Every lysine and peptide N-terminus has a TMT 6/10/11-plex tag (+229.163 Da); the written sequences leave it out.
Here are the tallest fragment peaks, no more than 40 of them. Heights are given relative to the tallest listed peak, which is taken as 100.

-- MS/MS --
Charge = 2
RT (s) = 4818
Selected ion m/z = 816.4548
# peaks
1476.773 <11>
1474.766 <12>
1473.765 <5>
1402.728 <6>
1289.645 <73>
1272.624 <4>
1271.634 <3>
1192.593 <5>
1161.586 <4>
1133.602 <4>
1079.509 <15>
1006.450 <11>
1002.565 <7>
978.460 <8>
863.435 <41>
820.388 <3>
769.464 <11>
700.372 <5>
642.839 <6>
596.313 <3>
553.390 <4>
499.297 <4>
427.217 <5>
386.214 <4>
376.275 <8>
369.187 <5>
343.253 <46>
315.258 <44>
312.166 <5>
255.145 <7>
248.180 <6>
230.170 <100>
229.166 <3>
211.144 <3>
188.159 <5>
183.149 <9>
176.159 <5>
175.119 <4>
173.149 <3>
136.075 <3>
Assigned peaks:
y1 +R 175.119
y4 +GGP 386.214
y5 +L 499.297
y7 +SN 700.372
y8 +Y 863.435
y9 +D 978.460
y10 +T 1079.509
y11 +I 1192.593
y12 +P 1289.645
b1 +L 343.253
b3 +PI 553.390
b5 +TD 769.464
b8 +YSN 1133.602
y2-NH3 255.145
y3-NH3 312.166
y4-NH3 369.187
y6-NH3 596.313
y12-H2O 1271.634
y12-NH3 1272.624
a1 315.258
int. PI-CO 183.149
int. PI 211.144
int. PITD 427.217
imm Y 136.075
intact tag 230.170
Peptide matches:
1) LPITDYSNLGGPR [fairly high, 90%]
Mods: only the fixed ones; Molecular formula: C70[13C]4H119N18[15N]O22; Theoretical neutral mass: 1630.8882 Da; Intensity explained: 81%; Cleavages seen: 9 of 12; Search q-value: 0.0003; From protein: Protein GDAP2 homolog (Gdap2, Q7JUR6); Organism: Drosophila melanogaster; Residues the ladder does not order: S7-N8, G10-P12

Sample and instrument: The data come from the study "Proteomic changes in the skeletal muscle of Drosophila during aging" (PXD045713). Sample organism: Drosophila melanogaster. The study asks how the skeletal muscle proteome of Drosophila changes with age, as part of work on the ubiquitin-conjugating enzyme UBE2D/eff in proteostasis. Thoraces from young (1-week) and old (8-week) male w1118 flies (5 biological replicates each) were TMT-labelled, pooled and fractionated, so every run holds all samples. Experimental condition: run type: fraction series; strain: w1118; material: thorax (skeletal muscle), male; mixed conditions: age 1 week and 8 weeks; fraction: 3. Digestion: trypsin. Acquisition details: instrument Orbitrap Fusion, fragmentation HCD.